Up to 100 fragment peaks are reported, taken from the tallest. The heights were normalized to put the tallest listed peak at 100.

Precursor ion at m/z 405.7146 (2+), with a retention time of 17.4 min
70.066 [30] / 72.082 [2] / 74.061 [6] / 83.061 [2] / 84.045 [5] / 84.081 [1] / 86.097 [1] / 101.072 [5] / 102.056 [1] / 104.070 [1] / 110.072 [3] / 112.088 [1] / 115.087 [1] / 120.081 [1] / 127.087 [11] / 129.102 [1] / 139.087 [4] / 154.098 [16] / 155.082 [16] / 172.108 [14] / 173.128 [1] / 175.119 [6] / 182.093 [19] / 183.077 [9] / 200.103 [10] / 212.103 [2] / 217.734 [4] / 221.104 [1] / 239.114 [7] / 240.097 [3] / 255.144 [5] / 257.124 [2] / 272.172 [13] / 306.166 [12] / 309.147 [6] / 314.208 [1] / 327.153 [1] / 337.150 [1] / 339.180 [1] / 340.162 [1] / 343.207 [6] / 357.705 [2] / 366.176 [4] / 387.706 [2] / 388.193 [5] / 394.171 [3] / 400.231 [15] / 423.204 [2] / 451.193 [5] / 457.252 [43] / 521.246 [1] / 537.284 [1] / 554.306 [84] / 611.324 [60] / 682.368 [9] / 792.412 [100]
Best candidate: QAGPGGAPR, 0.99
Mods: none | Calculated monoisotopic mass: 809.4144 Da | Intensity explained: 70% | Bond coverage: 8 of 8 | Protein match: Putative lipid scramblase CLPTM1 (CLPTM1, O96005) | Residues: 82-90
Labelled peaks:
imm(P): 70.07
imm(Q-NH3): 84.05
a1: 101.07
imm(R-NH3): 112.09
internal-GP-CO: 127.09
internal-GP: 155.08
a2: 172.11
y1: 175.12
b2-H2O: 182.09
b2-NH3: 183.08
b2: 200.10
internal-GPG: 212.10
b3-H2O: 239.11
b3-NH3: 240.10
y2-NH3: 255.14
b3: 257.12
y2: 272.17
y7 2+: 306.17
b4-NH3: 337.15
y3: 343.21
b5-NH3: 394.17
y4: 400.23
b6-NH3: 451.19
y5: 457.25
b7-H2O: 521.25
y6-NH3: 537.28
y6: 554.31
y7: 611.32
y8: 682.37

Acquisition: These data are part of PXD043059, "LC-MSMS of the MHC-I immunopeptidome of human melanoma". The sample derives from Homo sapiens. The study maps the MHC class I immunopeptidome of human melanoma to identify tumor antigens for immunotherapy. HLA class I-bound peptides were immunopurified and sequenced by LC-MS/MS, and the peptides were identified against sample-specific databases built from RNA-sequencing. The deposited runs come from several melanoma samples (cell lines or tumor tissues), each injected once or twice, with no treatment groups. Recorded for this sample: extract: MHC class I immunoprecipitated peptides. The peptides under study were measured in the absence of a protease digestion step. Which instrument? orbitrap.